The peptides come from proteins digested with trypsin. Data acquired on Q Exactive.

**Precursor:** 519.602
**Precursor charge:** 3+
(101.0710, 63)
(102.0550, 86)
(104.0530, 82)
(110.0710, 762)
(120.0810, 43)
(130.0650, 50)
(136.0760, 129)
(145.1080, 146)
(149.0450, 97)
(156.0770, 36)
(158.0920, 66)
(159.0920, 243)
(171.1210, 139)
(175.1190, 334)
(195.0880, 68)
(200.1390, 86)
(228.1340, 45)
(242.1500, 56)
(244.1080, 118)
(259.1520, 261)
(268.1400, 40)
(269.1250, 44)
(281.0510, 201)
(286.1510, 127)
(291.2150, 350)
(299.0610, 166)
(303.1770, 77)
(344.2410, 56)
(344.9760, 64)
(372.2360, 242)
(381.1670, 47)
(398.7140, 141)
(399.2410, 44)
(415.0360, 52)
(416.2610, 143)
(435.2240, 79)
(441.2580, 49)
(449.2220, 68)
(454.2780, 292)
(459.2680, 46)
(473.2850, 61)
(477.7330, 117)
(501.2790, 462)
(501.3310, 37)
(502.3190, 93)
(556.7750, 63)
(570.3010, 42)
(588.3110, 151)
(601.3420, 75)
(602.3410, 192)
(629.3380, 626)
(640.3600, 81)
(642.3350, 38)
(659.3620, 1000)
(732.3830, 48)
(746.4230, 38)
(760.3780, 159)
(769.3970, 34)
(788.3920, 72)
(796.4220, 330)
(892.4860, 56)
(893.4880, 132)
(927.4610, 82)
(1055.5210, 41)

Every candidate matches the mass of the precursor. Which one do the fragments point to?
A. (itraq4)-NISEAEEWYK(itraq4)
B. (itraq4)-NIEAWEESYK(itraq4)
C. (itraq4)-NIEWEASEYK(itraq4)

Candidate A. Count of matched b and y ions: 9 for A, 5 for B and 5 for C.

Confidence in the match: probable, 90%
Explained peaks: 291.2150 [y(1)], 454.2780 [y(2)], 259.1520 [b(1)], 159.0920 [W immonium], 372.2360 [b(2)], 588.3110 [b(4)], 145.1080 [intact tag], 136.0760 [Y immonium], 102.0550 [E immonium], 640.3600 [y(3)], 788.3920 [b(6)], 344.2410 [a(2)], 441.2580 [b(3)-H2O], 459.2680 [b(3)], 570.3010 [b(4)-H2O], 769.3970 [y(4)]
Probable co-eluting peptide: (itraq4)-NLEQMHGWLQR, charge 3, m/z 519.27; its peaks: 175.1190 [y(1)], 303.1770 [y(2)], 416.2610 [y(3)], 501.2790 [b(3)], 602.3410 [y(4)], 629.3380 [b(4)], 659.3620 [y(5)], 760.3780 [b(5)], 796.4220 [y(6)], 927.4610 [y(7)], 1055.5210 [y(8)]